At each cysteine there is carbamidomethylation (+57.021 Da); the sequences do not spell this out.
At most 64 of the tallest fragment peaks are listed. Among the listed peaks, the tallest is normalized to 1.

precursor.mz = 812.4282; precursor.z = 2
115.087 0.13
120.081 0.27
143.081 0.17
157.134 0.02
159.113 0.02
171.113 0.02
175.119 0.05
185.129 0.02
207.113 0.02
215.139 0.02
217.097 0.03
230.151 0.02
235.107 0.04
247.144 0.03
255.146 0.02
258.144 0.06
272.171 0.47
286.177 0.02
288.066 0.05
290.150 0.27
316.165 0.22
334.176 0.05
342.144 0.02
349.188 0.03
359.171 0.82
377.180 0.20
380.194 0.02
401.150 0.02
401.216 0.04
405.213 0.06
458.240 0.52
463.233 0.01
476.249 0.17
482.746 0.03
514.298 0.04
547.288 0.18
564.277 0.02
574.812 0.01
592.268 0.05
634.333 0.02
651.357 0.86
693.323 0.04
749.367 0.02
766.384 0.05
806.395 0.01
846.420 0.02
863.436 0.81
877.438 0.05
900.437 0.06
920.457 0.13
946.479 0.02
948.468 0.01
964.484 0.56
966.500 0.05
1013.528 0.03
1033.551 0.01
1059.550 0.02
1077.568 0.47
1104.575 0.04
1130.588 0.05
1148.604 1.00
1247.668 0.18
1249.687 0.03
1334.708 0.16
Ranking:
1. (carb)-VFSVAITPDHLEPR	probable
Modified residues: carbamylation on the N-terminus; Formula: C73H114N20O22; Calculated monoisotopic mass: 1622.8417 Da; Error: +0.1 ppm; Bonds covered: 13 of 13; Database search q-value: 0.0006; Protein: Collagen alpha-1(VI) chain (Col6a1, Q04857); Taxon: Mus musculus; Order not shown by the fragments: none
Annotated peaks: a1 = 115.087, F immonium = 120.081, b1 = 143.081, internal AI-CO = 157.134, internal VA = 171.113, y1 = 175.119, internal AI = 185.129, internal FS-CO = 207.113, internal IT = 215.139, internal FS-H2O = 217.097, internal FS = 235.107, y2-NH3 = 255.146, internal SVA = 258.144, y2 = 272.171, internal AIT = 286.177, b2 = 290.150, internal FSV-H2O = 316.165, internal FSV = 334.176, a3 = 349.188, b3-H2O = 359.171, b3 = 377.180, internal HLE = 380.194, y3 = 401.216, internal FSVA = 405.213, b4-H2O = 458.240, internal PDHL = 463.233, b4 = 476.249, y8²⁺ = 482.746, y4 = 514.298, b5 = 547.288, y10²⁺ = 574.812, internal PDHLE = 592.268, y5-NH3 = 634.333, y5 = 651.357, y6 = 766.384, y7 = 863.436, y8-H2O = 946.479, y8 = 964.484, y9-H2O = 1059.550, y9 = 1077.568, y10-H2O = 1130.588, y10 = 1148.604, y11 = 1247.668, y12 = 1334.708

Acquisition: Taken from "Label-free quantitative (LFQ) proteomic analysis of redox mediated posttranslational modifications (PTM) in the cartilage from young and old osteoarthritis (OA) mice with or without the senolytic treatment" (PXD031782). Species of origin: Mus musculus. Experimental condition: strain: C57BL/6; material: knee joint cartilage; health: osteoarthritis (anterior cruciate ligament transection). The peptides result from digestion with trypsin. Instrument of acquisition: Q Exactive HF.